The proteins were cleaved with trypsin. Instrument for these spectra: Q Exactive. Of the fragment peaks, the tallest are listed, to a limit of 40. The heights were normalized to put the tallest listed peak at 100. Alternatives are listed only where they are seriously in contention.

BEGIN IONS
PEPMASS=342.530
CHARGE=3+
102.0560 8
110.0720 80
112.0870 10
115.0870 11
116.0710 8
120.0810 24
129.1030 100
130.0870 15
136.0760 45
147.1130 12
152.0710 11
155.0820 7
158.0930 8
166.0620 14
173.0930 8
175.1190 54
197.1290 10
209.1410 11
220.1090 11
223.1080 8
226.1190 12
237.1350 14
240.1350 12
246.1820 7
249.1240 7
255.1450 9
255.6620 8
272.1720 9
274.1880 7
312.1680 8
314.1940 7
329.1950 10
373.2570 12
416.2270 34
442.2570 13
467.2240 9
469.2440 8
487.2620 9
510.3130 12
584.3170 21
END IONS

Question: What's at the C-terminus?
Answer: Arginine (R)

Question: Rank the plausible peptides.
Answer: AEKIPASGPR
Conf.: confident, 99%

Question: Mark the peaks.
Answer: 102.0560 (imm E), 112.0870 (imm R-NH3), 158.0930 (y1-NH3), 173.0930 (a2), 175.1190 (y1), 255.1450 (y2-NH3), 272.1720 (y2), 312.1680 (y3-NH3), 329.1950 (y3), 416.2270 (y4), 487.2620 (y5), 584.3170 (y6)